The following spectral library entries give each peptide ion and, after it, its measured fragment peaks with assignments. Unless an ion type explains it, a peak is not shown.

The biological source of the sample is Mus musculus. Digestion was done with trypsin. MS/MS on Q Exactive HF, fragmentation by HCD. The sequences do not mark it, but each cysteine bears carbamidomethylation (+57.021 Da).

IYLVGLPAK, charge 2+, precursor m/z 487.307
860.525(14) <y8>
697.461(46) <y7>
584.377(33) <y6>
485.309(26) <y5>
428.287(5) <y4>
390.239(7) <b3>
315.203(100) <y3>
297.192(7) <y3-H2O>
277.155(48) <b2>
270.181(12) <internal-LVG>
249.160(88) <a2>
218.150(6) <y2>
213.160(9) <internal-LV>
201.124(9) <y2-NH3>
200.140(3) <y2-H2O>
185.165(11) <internal-LV-CO>
171.113(5) <internal-GL>
169.097(6) <internal-PA>
147.113(29) <y1>
143.118(25) <internal-GL-CO>
136.076(71) <imm(Y)>
130.086(13) <y1-NH3>
129.102(27) <y1-H2O>
Confidence in the match: secure, 99%

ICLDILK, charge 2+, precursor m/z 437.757
761.423(100) <y6>
744.395(5) <y6-NH3>
615.318(9) <b5>
601.392(52) <y5>
587.322(6) <a5>
502.233(30) <b4>
488.308(17) <y4>
474.238(14) <a4>
455.286(4) <internal-LDIL>
389.149(48) <internal-CLD>
387.207(3) <b3>
381.215(5) <y6++>
373.281(18) <y3>
342.203(24) <internal-LDI>
274.122(30) <b2>
260.197(24) <y2>
246.127(18) <a2>
242.187(4) <y2-H2O>
229.119(8) <internal-LD>
201.124(4) <internal-LD-CO>
147.113(33) <y1>
133.043(7) <imm(C(cam))>
130.086(18) <y1-NH3>
129.102(21) <y1-H2O>
Confidence in the match: secure, 98%

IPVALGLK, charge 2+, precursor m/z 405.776
697.460(48) <y7>
600.408(35) <y6>
551.357(4) <b6>
523.360(4) <a6>
501.339(40) <y5>
438.271(8) <internal-PVALG>
430.302(9) <y4>
381.249(3) <b4>
355.234(3) <internal-ALGL>
353.255(2) <a4>
349.234(100) <y7++>
341.218(2) <internal-VALG>
317.218(9) <y3>
268.166(7) <internal-PVA>
260.197(3) <y2>
242.150(3) <internal-ALG>
211.144(6) <b2>
197.128(14) <internal-PV>
183.149(8) <a2>
171.113(2) <internal-VA>
169.134(30) <internal-PV-CO>
147.113(17) <y1>
143.118(2) <internal-VA-CO>
130.086(7) <y1-NH3>
129.102(14) <y1-H2O>
Confidence in the match: secure, 99%

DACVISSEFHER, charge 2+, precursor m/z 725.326
1263.580(4) <y10>
1103.548(30) <y9>
1004.480(96) <y8>
987.463(4) <y8-NH3>
891.396(100) <y7>
874.386(4) <y7-H2O M+1>
873.385(4) <y7-H2O>
804.363(25) <y6>
717.329(8) <y5>
632.293(8) <y10++>
588.289(14) <y4>
559.255(6) <b5>
446.171(30) <b4>
441.220(9) <y3>
418.176(6) <a4>
347.102(82) <b3>
319.107(6) <a3>
304.162(8) <y2>
260.107(13) <internal-CV>
232.112(15) <internal-CV-CO>
201.123(4) <internal-IS>
187.072(10) <b2>
175.119(17) <y1>
159.076(9) <a2>
133.043(45) <imm(C(cam))>
120.081(9) <imm(F)>
110.072(5) <imm(H)>
Confidence in the match: secure, 99%

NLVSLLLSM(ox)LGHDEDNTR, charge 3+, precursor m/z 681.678
1403.620(5) <y12>
1290.539(10) <y11>
1226.539(8) <y11-CH4SO>
1056.470(12) <y9>
943.387(27) <y8>
908.447(17) <y16++>
886.363(12) <y7>
876.450(11) <y16-CH4SO++>
858.914(26) <y15++>
826.915(17) <y15-CH4SO++>
815.398(7) <y14++>
758.857(17) <y13++>
749.305(10) <y6>
726.857(11) <y13-CH4SO++>
702.314(17) <y12++>
670.316(10) <y12-CH4SO++>
645.772(18) <y11++>
634.278(9) <y5>
613.773(7) <y11-CH4SO++>
505.237(5) <y4>
427.291(4) <internal-SLLL>
397.207(7) <b4-NH3>
396.224(5) <b4-H2O>
390.209(12) <y3>
327.202(30) <b3>
314.207(15) <internal-SLL>
310.176(6) <b3-NH3>
309.192(5) <b3-H2O>
300.192(6) <internal-LVS>
296.197(5) <internal-SLL-H2O>
282.181(11) <internal-LVS-H2O>
228.134(61) <b2>
227.175(8) <internal-LL>
201.123(20) <internal-SL>
200.139(100) <a2>
199.180(10) <internal-LL-CO>
187.108(6) <internal-VS>
183.113(15) <internal-SL-H2O>
175.119(12) <y1>
173.129(15) <internal-SL-CO>
171.113(7) <internal-LG>
143.118(7) <internal-LG-CO>
110.072(7) <imm(H)>
102.055(6) <imm(E)>
Confidence in the match: secure, 99%